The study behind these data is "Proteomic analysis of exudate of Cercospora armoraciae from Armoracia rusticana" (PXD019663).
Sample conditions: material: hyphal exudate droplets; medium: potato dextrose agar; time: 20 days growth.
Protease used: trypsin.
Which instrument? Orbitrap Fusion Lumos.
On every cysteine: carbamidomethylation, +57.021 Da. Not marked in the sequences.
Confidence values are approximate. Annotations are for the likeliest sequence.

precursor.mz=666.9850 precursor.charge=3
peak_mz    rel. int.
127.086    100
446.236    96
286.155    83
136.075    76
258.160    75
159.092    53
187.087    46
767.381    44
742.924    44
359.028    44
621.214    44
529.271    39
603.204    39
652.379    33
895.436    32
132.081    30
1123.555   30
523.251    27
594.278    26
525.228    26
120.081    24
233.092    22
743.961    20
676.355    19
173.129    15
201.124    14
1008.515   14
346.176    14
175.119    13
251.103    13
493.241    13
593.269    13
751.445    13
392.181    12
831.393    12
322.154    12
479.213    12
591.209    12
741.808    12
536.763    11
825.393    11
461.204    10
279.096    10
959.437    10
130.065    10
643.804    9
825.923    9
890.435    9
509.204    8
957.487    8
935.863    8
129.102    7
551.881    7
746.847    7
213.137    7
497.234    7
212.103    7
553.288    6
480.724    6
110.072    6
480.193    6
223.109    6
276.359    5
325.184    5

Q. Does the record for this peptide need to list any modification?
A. Yes; oxidation on M12.

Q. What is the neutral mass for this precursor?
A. Neutral mass: 1997.933 Da; formula: (m/z − 1.00728) × 3.

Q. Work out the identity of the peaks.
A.
m/z 446.236: y4
m/z 286.155: b2
m/z 136.075: imm(Y)
m/z 258.160: a2
m/z 159.092: imm(W)
m/z 767.381: y7-CH4SO
m/z 529.271: y5-CH4SO
m/z 895.436: y8-CH4SO
m/z 1123.555: y10-CH4SO
m/z 594.278: y10++
m/z 175.119: y1
m/z 593.269: y5
m/z 392.181: int LYD
m/z 479.213: int SLYD
m/z 536.763: y9++
m/z 959.437: y8
m/z 110.072: imm(H)

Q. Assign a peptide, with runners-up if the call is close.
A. VWYSLYDLQTHM[Oxidation]PSSR
Match confidence: 0.99
Also possible: none found

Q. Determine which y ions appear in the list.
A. y1, y4, y5, y8, y9 and y10.

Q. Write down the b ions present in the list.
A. b2.

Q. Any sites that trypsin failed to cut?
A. None present.

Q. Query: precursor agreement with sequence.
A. The theoretical value, m/z 666.9841, yields a relative error of +1.3 ppm.